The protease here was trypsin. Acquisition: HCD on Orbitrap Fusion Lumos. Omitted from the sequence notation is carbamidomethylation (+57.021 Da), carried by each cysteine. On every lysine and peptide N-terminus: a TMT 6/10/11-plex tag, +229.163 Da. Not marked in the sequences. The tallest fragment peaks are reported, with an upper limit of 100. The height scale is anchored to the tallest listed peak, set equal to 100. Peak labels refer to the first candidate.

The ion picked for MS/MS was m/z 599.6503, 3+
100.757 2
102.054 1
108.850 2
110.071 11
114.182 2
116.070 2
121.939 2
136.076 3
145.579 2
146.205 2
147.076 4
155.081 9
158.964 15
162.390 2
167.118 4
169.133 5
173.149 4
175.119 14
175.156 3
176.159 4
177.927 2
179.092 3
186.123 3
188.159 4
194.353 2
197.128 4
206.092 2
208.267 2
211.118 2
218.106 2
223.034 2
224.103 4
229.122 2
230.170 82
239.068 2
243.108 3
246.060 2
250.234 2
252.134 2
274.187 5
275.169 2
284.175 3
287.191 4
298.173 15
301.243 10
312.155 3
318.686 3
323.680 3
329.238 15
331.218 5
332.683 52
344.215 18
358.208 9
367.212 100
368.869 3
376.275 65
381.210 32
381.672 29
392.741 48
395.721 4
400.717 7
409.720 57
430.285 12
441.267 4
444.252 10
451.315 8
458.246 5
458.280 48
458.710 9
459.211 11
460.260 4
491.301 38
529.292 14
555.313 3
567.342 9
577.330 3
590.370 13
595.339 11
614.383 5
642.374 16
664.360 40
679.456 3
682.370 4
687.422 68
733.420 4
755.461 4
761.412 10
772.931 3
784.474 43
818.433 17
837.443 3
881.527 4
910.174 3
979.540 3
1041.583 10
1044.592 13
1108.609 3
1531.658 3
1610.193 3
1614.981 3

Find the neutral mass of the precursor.
With 1.00728 as the proton mass, (m/z − 1.00728) × 3 = 1795.929 Da.

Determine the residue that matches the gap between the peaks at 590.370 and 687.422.
A residue mass of 97.053, that of proline (P), matches the observed gap of 97.052.

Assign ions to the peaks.
- 376.275: y(1)
- 491.301: y(2)
- 590.370: y(3)
- 687.422: y(4)
- 344.215: y(4)²⁺
- 784.474: y(5)
- 392.741: y(5)²⁺
- 881.527: y(6)
- 441.267: y(6)²⁺
- 329.238: b(1)
- 458.280: b(2)
- 595.339: b(3)
- 298.173: b(3)²⁺
- 381.672: b(4)²⁺
- 458.710: b(6)²⁺
- 577.330: b(3)-H2O
- 664.360: b(4)-H3PO4
- 332.683: b(4)-H3PO4²⁺
- 761.412: b(5)-H3PO4
- 381.210: b(5)-H3PO4²⁺
- 818.433: b(6)-H3PO4
- 409.720: b(6)-H3PO4²⁺
- 458.246: b(7)-H3PO4²⁺
- 301.243: a(1)
- 430.285: a(2)
- 567.342: a(3)
- 155.081: internal-PG
- 169.133: internal-PV-CO
- 197.128: internal-PV
- 252.134: internal-PGP
- 312.155: internal-PVD
- 102.054: imm. E
- 110.071: imm. H
- 230.170: cleaved tag

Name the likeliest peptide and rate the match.
VEHS(+79.97)PGPPPVDK
Assignment confidence: firm
Probable co-eluting peptide: GGGQIIPTAR, charge 2, m/z 599.86; its peaks: y(1) 175.119, y(4) 444.252, b(4) 529.292, b(5) 642.374, b(6) 755.461